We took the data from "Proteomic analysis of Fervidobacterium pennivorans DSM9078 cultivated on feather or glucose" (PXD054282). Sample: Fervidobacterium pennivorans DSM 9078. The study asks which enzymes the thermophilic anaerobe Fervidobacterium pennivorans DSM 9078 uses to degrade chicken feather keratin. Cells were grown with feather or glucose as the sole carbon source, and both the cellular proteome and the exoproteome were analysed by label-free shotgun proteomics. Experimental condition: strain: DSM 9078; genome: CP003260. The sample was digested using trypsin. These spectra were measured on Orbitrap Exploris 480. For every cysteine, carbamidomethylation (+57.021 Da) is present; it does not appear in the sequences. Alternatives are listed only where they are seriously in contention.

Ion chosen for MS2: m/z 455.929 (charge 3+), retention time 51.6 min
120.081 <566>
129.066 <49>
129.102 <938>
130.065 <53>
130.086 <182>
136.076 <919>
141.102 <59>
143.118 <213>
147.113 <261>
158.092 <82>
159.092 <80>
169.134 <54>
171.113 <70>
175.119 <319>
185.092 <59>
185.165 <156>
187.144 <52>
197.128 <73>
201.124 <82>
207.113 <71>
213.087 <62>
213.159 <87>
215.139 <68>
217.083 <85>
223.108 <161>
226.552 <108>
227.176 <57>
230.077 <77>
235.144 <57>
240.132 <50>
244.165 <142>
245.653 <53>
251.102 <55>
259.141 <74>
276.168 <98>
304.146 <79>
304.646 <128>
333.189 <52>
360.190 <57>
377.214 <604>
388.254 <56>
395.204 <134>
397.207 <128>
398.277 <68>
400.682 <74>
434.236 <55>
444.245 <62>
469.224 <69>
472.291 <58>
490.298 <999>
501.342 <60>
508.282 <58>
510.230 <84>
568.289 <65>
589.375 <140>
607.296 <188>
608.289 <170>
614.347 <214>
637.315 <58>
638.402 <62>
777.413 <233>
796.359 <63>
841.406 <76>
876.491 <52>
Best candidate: GIKVTDYVITTR (confident)
Formula: C61H104N16O19; Calculated monoisotopic mass: 1364.7664 Da; Matched intensity: 52%; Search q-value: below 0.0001; Neutral mass: 1364.765 Da; Order not shown by the fragments: G1-I2, K3-V4
Assigned peaks: imm Y = 136.076; b3-H2O 2+ = 141.102; a2 = 143.118; y1-NH3 = 158.092; b2 = 171.113; y1 = 175.119; int. VI-CO = 185.165; int. IT-CO = 187.144; int. IT-H2O = 197.128; int. VT = 201.124; int. VI = 213.159; int. IT = 215.139; int. TD = 217.083; y4 2+ = 245.653; y2-NH3 = 259.141; y2 = 276.168; y3-NH3 = 360.190; y3 = 377.214; b4 = 398.277; y7 2+ = 434.236; int. KVTD = 444.245; y4-H2O = 472.291; y4 = 490.298; y5 = 589.375; b6 = 614.347; b7 = 777.413; b8 = 876.491